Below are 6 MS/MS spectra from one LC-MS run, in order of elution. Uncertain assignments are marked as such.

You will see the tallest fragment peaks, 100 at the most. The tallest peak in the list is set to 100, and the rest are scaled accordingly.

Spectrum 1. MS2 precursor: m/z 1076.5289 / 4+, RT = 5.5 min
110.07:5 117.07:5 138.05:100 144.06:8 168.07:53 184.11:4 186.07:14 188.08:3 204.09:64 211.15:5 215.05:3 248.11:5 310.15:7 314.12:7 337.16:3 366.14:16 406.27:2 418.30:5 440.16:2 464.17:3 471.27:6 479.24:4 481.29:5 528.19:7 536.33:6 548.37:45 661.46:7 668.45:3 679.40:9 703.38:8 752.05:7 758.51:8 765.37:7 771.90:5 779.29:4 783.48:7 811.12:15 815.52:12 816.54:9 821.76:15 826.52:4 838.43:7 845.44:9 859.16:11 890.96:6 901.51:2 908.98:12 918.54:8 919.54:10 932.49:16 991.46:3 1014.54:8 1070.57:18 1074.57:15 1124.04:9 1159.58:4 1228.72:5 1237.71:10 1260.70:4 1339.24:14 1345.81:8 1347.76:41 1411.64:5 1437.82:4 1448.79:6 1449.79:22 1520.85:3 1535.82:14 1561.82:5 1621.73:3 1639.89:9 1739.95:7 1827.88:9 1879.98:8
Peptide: [+304.2071]-LHINHNNLTESVGPLPK[+304.2071], glycosylated (about 1810 Da of glycan, composition uncertain), taking the precursor as the M+2 isotope peak (prob. 90%)
Assignments: 548.37 -> y2, 661.46 -> y3, 758.51 -> y4, 815.52 -> y5, 418.30 -> b1, 668.45 -> b3, 919.54 -> b5, 1260.70 -> b8, 138.05 -> HexNAc fragment oxonium, 144.06 -> HexNAc fragment oxonium, 168.07 -> HexNAc-2H2O oxonium, 186.07 -> HexNAc-H2O oxonium, 204.09 -> HexNAc oxonium, 366.14 -> HexHexNAc oxonium, 528.19 -> Hex2HexNAc oxonium, 1074.57 -> Y4 3+, 1347.76 -> Y1 2+, 479.24 -> internal INHN, 110.07 -> Imm-H

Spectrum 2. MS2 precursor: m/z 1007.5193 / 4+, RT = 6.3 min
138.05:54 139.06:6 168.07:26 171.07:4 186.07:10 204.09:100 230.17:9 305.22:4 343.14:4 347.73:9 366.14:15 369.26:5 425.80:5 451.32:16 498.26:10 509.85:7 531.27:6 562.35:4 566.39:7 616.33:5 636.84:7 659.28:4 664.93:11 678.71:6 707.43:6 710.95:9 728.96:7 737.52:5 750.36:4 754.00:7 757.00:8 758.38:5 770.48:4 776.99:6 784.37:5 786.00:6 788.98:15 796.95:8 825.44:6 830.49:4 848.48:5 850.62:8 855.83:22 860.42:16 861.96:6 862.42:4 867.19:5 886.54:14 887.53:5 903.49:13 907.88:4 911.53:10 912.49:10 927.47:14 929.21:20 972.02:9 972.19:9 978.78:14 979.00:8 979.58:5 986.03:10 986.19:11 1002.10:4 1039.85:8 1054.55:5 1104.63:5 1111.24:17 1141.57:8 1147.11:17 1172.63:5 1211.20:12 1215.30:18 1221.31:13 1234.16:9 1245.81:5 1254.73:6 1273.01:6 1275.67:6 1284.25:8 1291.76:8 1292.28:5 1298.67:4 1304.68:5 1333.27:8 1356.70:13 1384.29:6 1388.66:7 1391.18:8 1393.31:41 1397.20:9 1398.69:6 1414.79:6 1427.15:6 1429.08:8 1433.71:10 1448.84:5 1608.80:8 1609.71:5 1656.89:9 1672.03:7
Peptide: [+304.2071]-K[+304.2071]IPAINQTITEANEK[+304.2071] plus an N-glycan near 1445 Da; its composition is open (prob. 90%)
Assignments: 451.32 -> y1, 737.52 -> b1, 369.26 -> b1 2+, 425.80 -> b2 2+, 509.85 -> b4 2+, 566.39 -> b5 2+, 1245.81 -> b6, 1002.10 -> b13 2+, 562.35 -> y2-H2O, 728.96 -> b8-H2O 2+, 786.00 -> b9-NH3 2+, 1672.03 -> b10-NH3, 138.05 -> HexNAc fragment oxonium, 168.07 -> HexNAc-2H2O oxonium, 186.07 -> HexNAc-H2O oxonium, 204.09 -> HexNAc oxonium, 366.14 -> HexHexNAc oxonium, 929.21 -> Y1 3+, 1291.76 -> Y0 2+, 1393.31 -> Y1 2+, 1656.89 -> Y4 2+, 305.22 -> whole tag

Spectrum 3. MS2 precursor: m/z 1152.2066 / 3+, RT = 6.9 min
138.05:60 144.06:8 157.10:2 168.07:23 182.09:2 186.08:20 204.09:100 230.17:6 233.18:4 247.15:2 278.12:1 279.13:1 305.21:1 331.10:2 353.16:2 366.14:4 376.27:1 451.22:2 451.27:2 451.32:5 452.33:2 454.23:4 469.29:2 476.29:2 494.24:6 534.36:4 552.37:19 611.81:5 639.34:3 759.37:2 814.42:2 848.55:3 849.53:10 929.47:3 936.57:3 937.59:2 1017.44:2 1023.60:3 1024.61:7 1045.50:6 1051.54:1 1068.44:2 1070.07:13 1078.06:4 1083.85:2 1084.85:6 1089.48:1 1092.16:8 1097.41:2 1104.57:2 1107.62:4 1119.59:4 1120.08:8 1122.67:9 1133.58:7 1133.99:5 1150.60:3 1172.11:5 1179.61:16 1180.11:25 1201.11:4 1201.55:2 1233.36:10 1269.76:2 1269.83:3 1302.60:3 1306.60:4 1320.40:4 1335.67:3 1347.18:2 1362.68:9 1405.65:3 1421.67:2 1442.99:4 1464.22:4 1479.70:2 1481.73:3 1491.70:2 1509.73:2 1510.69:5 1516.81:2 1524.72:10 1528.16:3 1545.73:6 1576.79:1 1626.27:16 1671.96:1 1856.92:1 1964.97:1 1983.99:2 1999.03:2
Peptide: [+304.2071]-GN[+1298.4760]YSC[+57.0215]FVSSPSITK[+304.2071] as its M+1 isotope (prob. 90%)
Assignments: 451.32 -> y1, 552.37 -> y2, 849.53 -> y5, 936.57 -> y6, 1023.60 -> y7, 1122.67 -> y8, 1269.76 -> y9, 1516.81 -> y11, 476.29 -> b2, 639.34 -> b3, 1306.60 -> b9, 534.36 -> y2-H2O, 1201.55 -> b8-H2O, 138.05 -> HexNAc fragment oxonium, 144.06 -> HexNAc fragment oxonium, 168.07 -> HexNAc-2H2O oxonium, 186.08 -> HexNAc-H2O oxonium, 204.09 -> HexNAc oxonium, 366.14 -> HexHexNAc oxonium, 1078.06 -> Y0 2+, 1179.61 -> Y1 2+, 247.15 -> internal FV, 278.12 -> internal NY, 305.21 -> whole tag, 1024.61 -> y7 isotope, 1180.11 -> Y1 2+ isotope

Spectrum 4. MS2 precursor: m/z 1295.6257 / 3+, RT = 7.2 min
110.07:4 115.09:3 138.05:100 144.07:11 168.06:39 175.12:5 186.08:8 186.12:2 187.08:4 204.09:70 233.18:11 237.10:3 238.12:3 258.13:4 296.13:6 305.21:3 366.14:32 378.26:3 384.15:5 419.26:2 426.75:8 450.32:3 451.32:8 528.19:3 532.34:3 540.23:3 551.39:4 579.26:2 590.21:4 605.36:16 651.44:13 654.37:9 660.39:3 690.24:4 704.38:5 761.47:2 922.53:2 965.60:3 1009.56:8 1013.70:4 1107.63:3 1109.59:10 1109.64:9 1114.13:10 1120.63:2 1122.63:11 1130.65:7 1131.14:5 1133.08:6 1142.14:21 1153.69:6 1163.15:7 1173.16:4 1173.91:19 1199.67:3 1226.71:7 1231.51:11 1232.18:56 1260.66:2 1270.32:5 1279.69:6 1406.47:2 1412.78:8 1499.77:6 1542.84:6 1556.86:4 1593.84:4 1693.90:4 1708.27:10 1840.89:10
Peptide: [+304.2071]-NLQVYN[+1622.5816]ATSNSLTVK[+304.2071] as its M+2 isotope (prob. 90%)
Assignments: 451.32 -> y1, 651.44 -> y3, 965.60 -> y6, 1153.69 -> y8, 419.26 -> b1, 532.34 -> b2, 660.39 -> b3, 922.53 -> b5, 1107.63 -> b7, 1693.90 -> b13-NH3, 138.05 -> HexNAc fragment oxonium, 144.07 -> HexNAc fragment oxonium, 168.06 -> HexNAc-2H2O oxonium, 186.08 -> HexNAc-H2O oxonium, 204.09 -> HexNAc oxonium, 366.14 -> HexHexNAc oxonium, 528.19 -> Hex2HexNAc oxonium, 1130.65 -> Y0 2+, 1232.18 -> Y1 2+

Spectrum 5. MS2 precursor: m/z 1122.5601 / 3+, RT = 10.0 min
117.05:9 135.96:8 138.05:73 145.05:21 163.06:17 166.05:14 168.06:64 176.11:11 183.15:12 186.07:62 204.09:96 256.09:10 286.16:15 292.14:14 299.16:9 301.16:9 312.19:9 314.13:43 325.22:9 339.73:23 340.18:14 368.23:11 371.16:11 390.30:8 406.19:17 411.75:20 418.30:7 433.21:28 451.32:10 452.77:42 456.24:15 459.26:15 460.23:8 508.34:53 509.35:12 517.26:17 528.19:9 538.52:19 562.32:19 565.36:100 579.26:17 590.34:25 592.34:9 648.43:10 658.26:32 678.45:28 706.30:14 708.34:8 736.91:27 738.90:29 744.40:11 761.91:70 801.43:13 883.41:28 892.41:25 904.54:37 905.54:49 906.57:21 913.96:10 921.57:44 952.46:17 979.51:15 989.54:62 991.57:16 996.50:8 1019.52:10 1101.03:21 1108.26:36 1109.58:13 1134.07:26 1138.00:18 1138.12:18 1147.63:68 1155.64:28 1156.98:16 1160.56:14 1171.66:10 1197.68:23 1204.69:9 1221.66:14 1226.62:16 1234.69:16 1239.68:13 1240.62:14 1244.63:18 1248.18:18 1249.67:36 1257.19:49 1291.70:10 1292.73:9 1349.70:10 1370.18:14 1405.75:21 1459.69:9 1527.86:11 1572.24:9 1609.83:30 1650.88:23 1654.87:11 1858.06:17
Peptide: unidentified

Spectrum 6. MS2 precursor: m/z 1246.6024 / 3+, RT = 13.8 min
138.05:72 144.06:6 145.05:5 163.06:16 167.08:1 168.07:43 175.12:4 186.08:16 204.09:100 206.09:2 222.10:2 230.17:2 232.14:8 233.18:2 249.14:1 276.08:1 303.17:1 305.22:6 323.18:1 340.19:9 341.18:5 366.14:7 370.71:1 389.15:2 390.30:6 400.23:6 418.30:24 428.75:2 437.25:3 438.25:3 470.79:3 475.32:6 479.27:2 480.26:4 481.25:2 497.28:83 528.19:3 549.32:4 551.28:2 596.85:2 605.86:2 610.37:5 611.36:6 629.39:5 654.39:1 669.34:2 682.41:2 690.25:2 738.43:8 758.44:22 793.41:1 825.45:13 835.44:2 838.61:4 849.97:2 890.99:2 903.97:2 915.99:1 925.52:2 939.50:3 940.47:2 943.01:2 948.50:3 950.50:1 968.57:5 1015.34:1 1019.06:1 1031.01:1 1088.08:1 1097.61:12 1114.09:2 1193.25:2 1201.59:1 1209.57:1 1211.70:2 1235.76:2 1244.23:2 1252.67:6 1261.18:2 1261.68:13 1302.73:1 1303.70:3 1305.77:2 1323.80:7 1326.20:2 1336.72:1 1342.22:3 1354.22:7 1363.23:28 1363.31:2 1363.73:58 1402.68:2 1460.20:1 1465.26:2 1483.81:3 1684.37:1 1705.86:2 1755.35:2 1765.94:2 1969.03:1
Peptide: unknown

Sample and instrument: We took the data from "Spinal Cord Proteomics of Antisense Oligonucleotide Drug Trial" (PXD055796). Sample from Homo sapiens. Sample conditions: run type: fraction series; material: spinal cord tissue; extract: high-pH reversed-phase peptide fraction; fraction: 05. Proteins were digested with trypsin. Fragmentation by HCD; spectra measured on Orbitrap Astral.